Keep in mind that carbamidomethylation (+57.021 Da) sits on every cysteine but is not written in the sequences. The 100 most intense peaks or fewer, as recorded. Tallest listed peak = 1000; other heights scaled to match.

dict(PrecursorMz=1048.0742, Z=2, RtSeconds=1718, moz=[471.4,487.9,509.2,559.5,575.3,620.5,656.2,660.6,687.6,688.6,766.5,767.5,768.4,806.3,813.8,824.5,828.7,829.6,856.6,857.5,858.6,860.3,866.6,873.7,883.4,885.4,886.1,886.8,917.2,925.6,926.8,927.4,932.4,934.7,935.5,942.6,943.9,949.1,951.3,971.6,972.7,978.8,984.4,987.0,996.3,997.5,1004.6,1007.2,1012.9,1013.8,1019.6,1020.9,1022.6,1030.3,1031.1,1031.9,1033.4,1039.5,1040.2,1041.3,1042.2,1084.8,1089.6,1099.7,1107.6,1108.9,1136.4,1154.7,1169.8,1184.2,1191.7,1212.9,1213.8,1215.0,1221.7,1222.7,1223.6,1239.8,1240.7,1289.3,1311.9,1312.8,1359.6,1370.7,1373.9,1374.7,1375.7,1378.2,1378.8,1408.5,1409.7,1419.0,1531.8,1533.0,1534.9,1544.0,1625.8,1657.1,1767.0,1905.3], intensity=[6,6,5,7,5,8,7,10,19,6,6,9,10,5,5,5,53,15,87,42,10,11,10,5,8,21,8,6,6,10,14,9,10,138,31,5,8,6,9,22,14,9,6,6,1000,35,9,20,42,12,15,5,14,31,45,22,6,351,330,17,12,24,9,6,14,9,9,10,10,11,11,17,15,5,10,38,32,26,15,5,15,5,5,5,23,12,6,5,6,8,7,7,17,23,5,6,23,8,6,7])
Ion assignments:
856.6,y8
971.6,y9 +D
1084.8,y10 +L
828.7,y15 2+
934.7,y17 2+ +PD
1239.8,b11
1222.7,b11-NH3
1039.5,precursor-H2O 2+
857.5,y8 iso1
972.7,y9 iso1
1223.6,b11-NH3 iso1
1240.7,b11 iso1
Peptide: QVPDTNEVKLDPVTGTLIR
Confidence: 0.90
Other contenders: nothing close
Modifications: none
Error: +0.8 ppm
Backbone bonds with an ion: 5 of 18
Order not shown by the fragments: Q1-V2, P3-D4, T5-K9, P12-R19

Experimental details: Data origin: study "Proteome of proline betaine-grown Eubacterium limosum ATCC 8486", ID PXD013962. The sample material stems from Eubacterium limosum. Sample details: strain: ATCC 8486; material: cells; medium: defined medium with 50 mM proline betaine; treatment: growth substrate proline betaine. Proteolytic enzyme: trypsin. The mass spectrometer used for acquisition was Orbitrap Fusion. Fragment m/z values are accurate only to about 0.5.